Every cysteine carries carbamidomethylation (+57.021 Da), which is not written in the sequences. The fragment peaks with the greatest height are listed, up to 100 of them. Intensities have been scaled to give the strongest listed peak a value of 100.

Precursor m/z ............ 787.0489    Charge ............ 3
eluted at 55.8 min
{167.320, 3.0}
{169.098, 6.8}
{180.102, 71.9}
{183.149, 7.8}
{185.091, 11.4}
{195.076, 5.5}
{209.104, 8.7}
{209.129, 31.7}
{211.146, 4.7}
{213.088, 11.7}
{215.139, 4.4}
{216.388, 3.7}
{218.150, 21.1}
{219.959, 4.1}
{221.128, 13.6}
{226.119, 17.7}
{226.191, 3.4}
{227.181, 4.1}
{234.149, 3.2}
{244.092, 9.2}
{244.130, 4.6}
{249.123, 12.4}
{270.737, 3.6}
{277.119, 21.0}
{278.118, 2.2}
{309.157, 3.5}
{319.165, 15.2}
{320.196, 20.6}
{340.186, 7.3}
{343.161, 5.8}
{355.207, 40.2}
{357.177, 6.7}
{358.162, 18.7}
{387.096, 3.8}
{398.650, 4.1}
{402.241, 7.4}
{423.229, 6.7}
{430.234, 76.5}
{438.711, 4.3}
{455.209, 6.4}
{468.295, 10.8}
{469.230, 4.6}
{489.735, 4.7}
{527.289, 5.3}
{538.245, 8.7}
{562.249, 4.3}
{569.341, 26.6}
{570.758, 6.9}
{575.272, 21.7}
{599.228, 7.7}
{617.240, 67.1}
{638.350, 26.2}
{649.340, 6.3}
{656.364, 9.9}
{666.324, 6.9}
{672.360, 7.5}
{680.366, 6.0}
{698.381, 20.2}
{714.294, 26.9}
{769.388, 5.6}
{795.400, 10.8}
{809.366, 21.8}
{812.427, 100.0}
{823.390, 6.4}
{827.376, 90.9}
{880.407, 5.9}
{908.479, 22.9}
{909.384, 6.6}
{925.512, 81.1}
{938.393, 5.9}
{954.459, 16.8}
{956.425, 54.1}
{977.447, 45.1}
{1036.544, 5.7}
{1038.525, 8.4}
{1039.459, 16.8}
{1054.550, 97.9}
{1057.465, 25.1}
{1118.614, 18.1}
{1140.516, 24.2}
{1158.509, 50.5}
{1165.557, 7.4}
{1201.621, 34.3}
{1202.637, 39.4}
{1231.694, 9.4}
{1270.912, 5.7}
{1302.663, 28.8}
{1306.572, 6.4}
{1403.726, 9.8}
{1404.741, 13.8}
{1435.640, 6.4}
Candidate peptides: {"KDEEDPIETTFELNETLHAK": "99%"}
PTMs: none; Chemical formula: C102H159N25O39; Monoisotopic mass: 2358.1227 Da; Precursor mass error: +0.9 ppm; Cleavages seen: 15 of 19; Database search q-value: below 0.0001; Protein's organism: Sordaria macrospora; Measured neutral mass: 2358.125 Da
Fragment assignments: 218.150 -> y2; 355.207 -> y3; 468.295 -> y4; 569.341 -> y5; 698.381 -> y6; 812.427 -> y7; 925.512 -> y8; 1054.550 -> y9; 1201.621 -> y10; 1302.663 -> y11; 1403.726 -> y12; 244.130 -> b2; 617.240 -> b5; 714.294 -> b6; 827.376 -> b7; 956.425 -> b8; 1057.465 -> b9; 1158.509 -> b10; 680.366 -> y6-H2O; 795.400 -> y7-NH3; 908.479 -> y8-NH3; 1036.544 -> y9-H2O; 226.119 -> b2-H2O; 599.228 -> b5-H2O; 809.366 -> b7-H2O; 1039.459 -> b9-H2O; 1140.516 -> b10-H2O; 570.758 -> b10-H2O²⁺; 183.149 -> int PI-CO; 185.091 -> int DP-CO; 209.104 -> int HA; 211.146 -> int PI; 213.088 -> int DP; 215.139 -> int TL; 221.128 -> int TF-CO; 244.092 -> int NE; 249.123 -> int TF; 277.119 -> int FE; 340.186 -> int PIE; 357.177 -> int ELN

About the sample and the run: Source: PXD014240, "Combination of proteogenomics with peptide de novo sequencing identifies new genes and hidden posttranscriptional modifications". The sample comes from Sordaria macrospora. Recorded for this sample: strain: R19027 (wild type); genotype: wild type; genome: PRJNA391581; material: mycelium; time: 7 days; medium: BMM liquid medium; method: trypsin digestion, pH 8. Proteolysis: trypsin.